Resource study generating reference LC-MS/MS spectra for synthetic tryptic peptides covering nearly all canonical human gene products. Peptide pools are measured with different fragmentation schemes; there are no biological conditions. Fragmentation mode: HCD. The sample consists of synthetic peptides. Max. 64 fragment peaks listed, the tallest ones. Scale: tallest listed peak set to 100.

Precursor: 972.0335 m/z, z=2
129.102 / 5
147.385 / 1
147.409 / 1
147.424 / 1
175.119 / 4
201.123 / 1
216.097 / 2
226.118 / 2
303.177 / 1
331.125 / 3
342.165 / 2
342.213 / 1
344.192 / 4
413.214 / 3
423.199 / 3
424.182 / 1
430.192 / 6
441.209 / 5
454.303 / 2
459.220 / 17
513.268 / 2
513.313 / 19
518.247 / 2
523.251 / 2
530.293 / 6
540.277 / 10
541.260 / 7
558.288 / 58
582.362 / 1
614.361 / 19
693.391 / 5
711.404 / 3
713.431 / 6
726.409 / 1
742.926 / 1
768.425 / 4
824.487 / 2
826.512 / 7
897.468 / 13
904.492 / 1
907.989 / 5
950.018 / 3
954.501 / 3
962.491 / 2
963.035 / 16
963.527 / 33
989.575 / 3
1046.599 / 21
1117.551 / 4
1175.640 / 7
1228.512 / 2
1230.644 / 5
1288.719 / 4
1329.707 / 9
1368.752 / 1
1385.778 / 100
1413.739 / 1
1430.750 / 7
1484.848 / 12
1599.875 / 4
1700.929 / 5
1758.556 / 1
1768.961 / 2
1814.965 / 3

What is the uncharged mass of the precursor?
1942.052 Da, obtained as 2 × (m/z − 1.00728).

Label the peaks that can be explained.
175.12  y1
303.18  y2
513.31  y4
614.36  y5
713.43  y6
826.51  y7
989.58  y8
1046.60  y9
1175.64  y10
1288.72  y11
1385.78  y12
693.39  y12++
1484.85  y13
742.93  y13++
1599.88  y14
1700.93  y15
1814.97  y16
907.99  y16++
344.19  b3
459.22  b4
558.29  b5
768.43  b7
897.47  b8
1117.55  b10
1230.64  b11
1329.71  b12
1430.75  b13
1768.96  b16
1368.75  y12-NH3
226.12  b2-NH3
441.21  b4-H2O
540.28  b5-H2O
541.26  b5-NH3
1413.74  b13-NH3
530.29  a5
963.04  precursor-H2O++
963.53  precursor-NH3++
201.12  VT internal
216.10  NT internal
331.13  NTD internal
430.19  NTDV internal

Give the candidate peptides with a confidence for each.
KNTDVPLEGYLVTPIQR (0.99)

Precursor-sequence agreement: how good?
A theoretical m/z of 972.0335 puts the error at 0.0 ppm.